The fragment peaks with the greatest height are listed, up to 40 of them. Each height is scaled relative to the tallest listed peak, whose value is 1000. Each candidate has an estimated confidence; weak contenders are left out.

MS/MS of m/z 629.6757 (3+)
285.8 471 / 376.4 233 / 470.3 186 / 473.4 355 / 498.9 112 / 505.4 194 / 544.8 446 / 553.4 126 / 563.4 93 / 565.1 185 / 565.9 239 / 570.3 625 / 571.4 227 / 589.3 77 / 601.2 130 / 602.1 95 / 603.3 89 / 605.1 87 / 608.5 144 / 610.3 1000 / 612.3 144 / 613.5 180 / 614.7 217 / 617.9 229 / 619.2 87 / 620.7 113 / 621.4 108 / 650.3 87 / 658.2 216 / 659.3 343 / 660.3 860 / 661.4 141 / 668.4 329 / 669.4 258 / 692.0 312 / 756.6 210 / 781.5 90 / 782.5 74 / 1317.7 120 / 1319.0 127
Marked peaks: 376.4 (y1); 473.4 (y2); 570.3 (y3); 285.8 (y3++); 614.7 (y9++); 589.3 (b3); 660.3 (b4); 565.1 (b8++); 1317.7 (b10); 659.3 (b10++); 756.6 (b12++); 553.4 (y3-NH3); 498.9 (b7-H2O++); 650.3 (y10++ or b10-H2O++); 571.4 (y3 isotope); 661.4 (b4 isotope)
Candidates, best first:
- (+229.16)-MDLAPSK(+42.01)DMGPPK(+229.16) | 0.99
Modified residues: a TMT 6/10/11-plex tag on the N-terminus, acetylation on K7 and a TMT 6/10/11-plex tag on K13; Elemental formula: C77[13C]8H141N17[15N]2O24S2; Theoretical neutral mass: 1886.0047 Da; Precursor error: +0.3 ppm; Cleavages seen: 6 of 12; Source protein: Microtubule-associated protein 4 (MAP4, P27816); Protein's organism: Homo sapiens; Precursor neutral mass: 1886.005 Da; Order taken from the database: M1-L3, P5-D8, M9-G10

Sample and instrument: The sample was obtained from Homo sapiens. Recorded for this sample: material: cells; health: high grade serous ovarian cancer; extract: acetyl-lysine peptide enrichment (acetylome); multiplexed conditions: cell line pairs (platinum-sensitive and resistant), carboplatin 8 h, 24 h or vehicle, plus bridge channel. Peptides were generated by digestion with trypsin. Mass spectrometer: Orbitrap Fusion. Fragmentation method: CID. Fragment tolerance: 0.5 m/z.